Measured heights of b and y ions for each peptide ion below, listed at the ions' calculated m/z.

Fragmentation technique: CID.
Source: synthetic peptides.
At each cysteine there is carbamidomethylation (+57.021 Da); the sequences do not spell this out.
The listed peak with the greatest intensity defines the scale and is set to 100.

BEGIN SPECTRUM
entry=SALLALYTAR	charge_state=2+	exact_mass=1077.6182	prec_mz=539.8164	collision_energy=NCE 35
# m/z,Height,ion
159.076,1.3,b_2+
175.119,3.9,y_1+
246.156,20.5,y_2+
272.160,33.7,b_3+
347.204,38.9,y_3+
385.245,38.2,b_4+
404.240,1.6,y_7++
456.282,46.7,b_5+
460.782,29.1,y_8++
496.300,0.6,y_9++
510.267,94.0,y_4+
569.366,61.3,b_6+
623.351,71.7,y_5+
694.388,100.0,y_6+
732.429,27.9,b_7+
807.472,34.7,y_7+
833.477,23.2,b_8+
904.514,5.4,b_9+
920.556,9.0,y_8+
END SPECTRUM

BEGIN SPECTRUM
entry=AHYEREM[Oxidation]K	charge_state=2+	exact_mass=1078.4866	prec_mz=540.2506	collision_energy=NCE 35
# m/z,Height,ion
209.103,48.7,b_2+
251.108,4.5,b_4++
290.150,16.0,y_4++
294.148,31.2,y_2+
329.159,2.5,b_5++
372.167,20.1,b_3+
423.191,11.9,y_3+
436.203,14.4,y_6++
467.198,27.1,b_7++
501.209,34.6,b_4+
504.732,59.9,y_7++
579.292,19.4,y_4+
657.310,4.8,b_5+
708.334,27.1,y_5+
786.353,55.1,b_6+
871.398,100.0,y_6+
933.388,33.3,b_7+
END SPECTRUM

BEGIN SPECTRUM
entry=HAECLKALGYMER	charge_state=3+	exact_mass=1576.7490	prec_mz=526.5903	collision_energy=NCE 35
# m/z,Height,ion
175.119,6.5,y_1+
209.103,14.5,b_2+
218.105,1.3,y_3++
304.162,2.4,y_2+
306.134,0.9,b_5++
328.147,0.3,y_5++
338.146,5.4,b_3+
370.181,5.9,b_6++
384.689,5.7,y_6++
405.700,54.0,b_7++
420.208,6.8,y_7++
435.202,12.0,y_3+
462.242,32.4,b_8++
484.255,10.9,y_8++
490.753,7.2,b_9++
498.177,16.5,b_4+
572.284,6.5,b_10++
598.265,16.9,y_4+
611.261,57.0,b_5+
620.812,5.6,y_10++
637.805,4.2,b_11++
655.287,100.0,y_5+
685.334,40.3,y_11++
702.326,10.6,b_12++
720.852,62.9,y_12++
739.356,20.7,b_6+
768.371,47.6,y_6+
810.393,3.7,b_7+
839.408,45.6,y_7+
923.477,2.2,b_8+
967.503,2.1,y_8+
1080.587,0.1,y_9+
1143.562,0.1,b_10+
END SPECTRUM

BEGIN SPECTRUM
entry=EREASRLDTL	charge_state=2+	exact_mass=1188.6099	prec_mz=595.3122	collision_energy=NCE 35
# m/z,Height,ion
233.150,1.7,y_2+
286.151,2.7,b_2+
287.135,0.3,b_5++
309.184,0.1,y_5++
348.177,0.5,y_3+
365.186,4.4,b_6++
388.219,0.3,y_7++
415.194,13.3,b_3+
421.728,2.7,b_7++
452.740,0.2,y_8++
461.261,1.1,y_4+
479.241,100.0,b_8++
486.231,1.3,b_4+
529.765,10.0,b_9++
530.791,51.7,y_9++
573.263,5.0,b_5+
617.362,1.0,y_5+
704.394,2.0,y_6+
729.364,0.3,b_6+
775.431,5.2,y_7+
842.448,0.2,b_7+
904.473,7.1,y_8+
1058.522,0.5,b_9+
1060.575,0.1,y_9+
END SPECTRUM

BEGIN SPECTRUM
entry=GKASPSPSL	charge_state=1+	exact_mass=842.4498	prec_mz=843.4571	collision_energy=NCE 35
# m/z,Height,ion
257.161,0.4,b_3+
316.187,86.5,y_3+
344.193,7.0,b_4+
403.219,11.1,y_4+
441.246,9.1,b_5+
500.271,100.0,y_5+
528.278,42.0,b_6+
587.304,37.2,y_6+
625.330,6.4,b_7+
658.341,15.7,y_7+
712.362,28.5,b_8+
786.436,1.7,y_8+
END SPECTRUM

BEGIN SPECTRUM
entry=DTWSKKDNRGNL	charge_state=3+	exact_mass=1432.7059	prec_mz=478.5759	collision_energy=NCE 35
# m/z,Height,ion
217.082,10.0,b_2+
230.137,0.1,y_4++
246.145,0.3,y_2+
287.159,0.1,y_5++
303.166,0.1,y_3+
309.648,0.2,b_5++
344.672,1.4,y_6++
403.161,3.9,b_3+
408.720,5.2,y_7++
431.209,12.1,b_7++
459.267,4.3,y_4+
472.767,72.9,y_8++
488.230,0.4,b_8++
490.193,0.6,b_4+
516.283,58.0,y_9++
566.281,0.4,b_9++
573.310,11.8,y_5+
594.791,2.0,b_10++
609.323,100.0,y_10++
651.813,16.9,b_11++
659.847,2.3,y_11++
688.337,4.5,y_6+
746.383,1.0,b_6+
816.432,2.2,y_7+
861.410,0.2,b_7+
944.527,0.2,y_8+
END SPECTRUM

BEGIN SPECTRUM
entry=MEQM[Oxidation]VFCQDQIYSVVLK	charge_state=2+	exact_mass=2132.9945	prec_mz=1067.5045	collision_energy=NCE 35
# m/z,Height,ion
359.265,23.1,y_3+
389.149,5.4,b_3+
458.334,11.7,y_4+
475.289,0.4,y_8++
532.803,0.7,y_9++
536.184,13.8,b_4+
545.366,27.9,y_5+
635.253,29.2,b_5+
676.848,0.8,y_11++
708.429,47.4,y_6+
750.382,2.0,y_12++
782.321,25.1,b_6+
799.916,1.3,y_13++
821.513,17.2,y_7+
873.434,6.8,y_14++
942.352,12.7,b_7+
949.572,20.1,y_8+
1001.984,2.0,y_16++
1070.410,0.6,b_8+
1185.437,10.0,b_9+
1192.657,33.6,y_10+
1313.496,10.0,b_10+
1352.688,89.7,y_11+
1426.580,22.8,b_11+
1499.756,100.0,y_12+
1589.643,15.0,b_12+
1598.825,19.9,y_13+
1676.675,3.6,b_13+
1745.860,5.8,y_14+
1775.744,11.7,b_14+
1873.919,0.3,y_15+
1874.812,8.3,b_15+
1987.896,1.3,b_16+
END SPECTRUM

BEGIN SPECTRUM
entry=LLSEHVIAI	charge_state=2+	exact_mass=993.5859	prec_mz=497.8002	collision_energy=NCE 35
# m/z,Height,ion
203.139,45.5,y_2+
227.175,16.5,b_2+
314.207,2.4,b_3+
316.223,5.2,y_3+
340.192,1.3,b_6++
341.200,0.4,y_6++
396.734,5.9,b_7++
415.292,3.2,y_4+
432.253,44.0,b_8++
441.258,7.1,y_8++
443.250,1.5,b_4+
552.350,2.6,y_5+
580.309,3.1,b_5+
679.377,12.5,b_6+
681.393,2.3,y_6+
768.425,53.8,y_7+
792.461,100.0,b_7+
863.499,50.1,b_8+
881.509,4.6,y_8+
END SPECTRUM

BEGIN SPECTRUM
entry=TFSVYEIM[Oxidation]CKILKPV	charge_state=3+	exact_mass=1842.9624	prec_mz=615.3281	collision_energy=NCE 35
# m/z,Height,ion
215.139,2.3,y_2+
249.123,7.8,b_2+
285.205,0.4,y_5++
336.155,1.8,b_3+
343.234,1.3,y_3+
349.252,0.3,y_6++
429.267,1.0,y_7++
435.224,1.2,b_4+
456.318,2.2,y_4+
559.327,12.4,y_9++
569.402,4.7,y_5+
598.287,10.0,b_5+
623.849,2.4,y_10++
638.291,1.0,b_10++
694.833,1.5,b_11++
697.497,0.9,y_6+
705.380,30.2,y_11++
727.330,1.7,b_6+
751.375,1.5,b_12++
754.914,10.7,y_12++
798.430,100.0,y_13++
815.423,4.2,b_13++
840.414,3.3,b_7+
857.528,4.7,y_7+
863.949,1.3,b_14++
871.965,2.5,y_14++
987.449,0.8,b_8+
1004.563,0.6,y_8+
1117.647,0.8,y_9+
1147.480,0.2,b_9+
1275.575,0.1,b_10+
1388.659,0.1,b_11+
1501.743,0.4,b_12+
END SPECTRUM

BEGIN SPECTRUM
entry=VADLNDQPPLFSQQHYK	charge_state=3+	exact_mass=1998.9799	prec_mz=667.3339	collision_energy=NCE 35
# m/z,Height,ion
224.121,0.1,y_3++
286.140,11.0,b_3+
288.150,0.2,y_4++
310.176,1.1,y_2+
395.696,0.9,y_6++
399.224,4.9,b_4+
447.235,0.7,y_3+
469.230,3.0,y_7++
513.267,3.7,b_5+
574.298,2.9,y_9++
575.294,1.4,y_4+
622.825,60.9,y_10++
628.294,5.1,b_6+
686.854,11.8,y_11++
703.352,0.9,y_5+
744.367,25.2,y_12++
756.352,5.0,b_7+
790.384,3.5,y_6+
801.389,65.6,y_13++
845.913,1.3,b_15++
853.405,0.5,b_8+
857.931,21.8,y_14++
915.444,100.0,y_15++
927.444,1.4,b_16++
937.453,2.8,y_7+
950.458,0.1,b_9+
950.963,20.3,y_16++
1050.537,0.2,y_8+
1063.542,0.7,b_10+
1147.589,1.3,y_9+
1210.610,0.1,b_11+
1244.642,2.8,y_10+
1372.701,0.3,y_11+
END SPECTRUM

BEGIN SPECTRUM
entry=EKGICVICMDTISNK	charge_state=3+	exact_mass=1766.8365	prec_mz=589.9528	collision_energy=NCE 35
# m/z,Height,ion
174.598,0.2,y_3++
214.629,1.7,b_4++
231.140,1.5,y_4++
258.145,5.9,b_2+
261.156,8.9,y_2+
315.166,1.5,b_3+
339.177,10.2,y_6++
344.178,8.8,b_6++
348.188,49.5,y_3+
400.720,47.9,b_7++
404.697,15.3,y_7++
428.250,43.2,b_4+
461.272,35.1,y_4+
480.736,31.4,b_8++
484.712,89.6,y_8++
541.254,55.5,y_9++
546.256,48.4,b_9++
562.320,73.8,y_5+
603.769,18.2,b_10++
654.293,22.8,b_11++
670.804,43.4,y_11++
677.346,83.0,y_6+
687.349,38.6,b_6+
710.835,15.4,b_12++
727.346,10.5,y_12++
754.351,27.1,b_13++
755.857,6.8,y_13++
800.433,39.0,b_7+
808.387,65.7,y_7+
811.373,15.6,b_14++
960.464,10.2,b_8+
968.418,100.0,y_8+
1081.502,13.9,y_9+
1091.505,2.7,b_9+
1180.570,1.2,y_10+
1307.579,1.6,b_11+
END SPECTRUM

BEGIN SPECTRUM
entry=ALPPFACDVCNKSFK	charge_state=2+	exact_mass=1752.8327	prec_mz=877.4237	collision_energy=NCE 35
# m/z,Height,ion
282.181,0.1,b_3+
294.181,0.2,y_2+
379.234,0.1,b_4+
381.213,0.5,y_3+
499.242,0.1,y_8++
509.308,0.2,y_4+
526.302,0.1,b_5+
579.258,0.1,y_9++
597.340,0.4,b_6+
614.776,0.1,y_10++
623.351,0.2,y_5+
688.310,2.0,y_11++
736.837,0.7,y_12++
757.370,0.6,b_7+
783.382,0.6,y_6+
785.363,100.0,y_13++
804.371,0.9,b_14++
841.905,0.2,y_14++
882.450,0.5,y_7+
971.466,0.3,b_9+
997.477,0.5,y_8+
1131.496,0.1,b_10+
1157.508,1.1,y_9+
1228.545,0.9,y_10+
1245.539,0.1,b_11+
1373.634,0.4,b_12+
1375.613,0.3,y_11+
1460.666,0.2,b_13+
1472.666,1.3,y_12+
1569.719,0.7,y_13+
1607.734,0.2,b_14+
END SPECTRUM

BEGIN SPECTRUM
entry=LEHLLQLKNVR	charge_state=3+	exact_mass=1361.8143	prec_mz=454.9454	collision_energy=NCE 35
# m/z,Height,ion
175.119,1.9,y_1+
194.619,0.1,y_3++
243.134,11.0,b_2+
247.142,0.2,b_4++
258.666,1.3,y_4++
274.187,0.8,y_2+
303.684,0.5,b_5++
315.208,2.8,y_5++
367.713,2.3,b_6++
379.238,2.0,y_6++
380.193,10.9,b_3+
388.230,12.5,y_3+
424.255,1.2,b_7++
435.780,28.2,y_7++
488.303,0.8,b_8++
492.322,41.9,y_8++
493.277,5.8,b_4+
516.325,6.8,y_4+
545.324,1.6,b_9++
560.851,100.0,y_9++
594.859,1.2,b_10++
606.361,3.1,b_5+
625.372,27.8,y_10++
629.409,4.7,y_5+
734.420,3.6,b_6+
757.468,1.8,y_6+
847.504,3.0,b_7+
870.552,4.6,y_7+
975.599,0.1,b_8+
983.636,0.6,y_8+
END SPECTRUM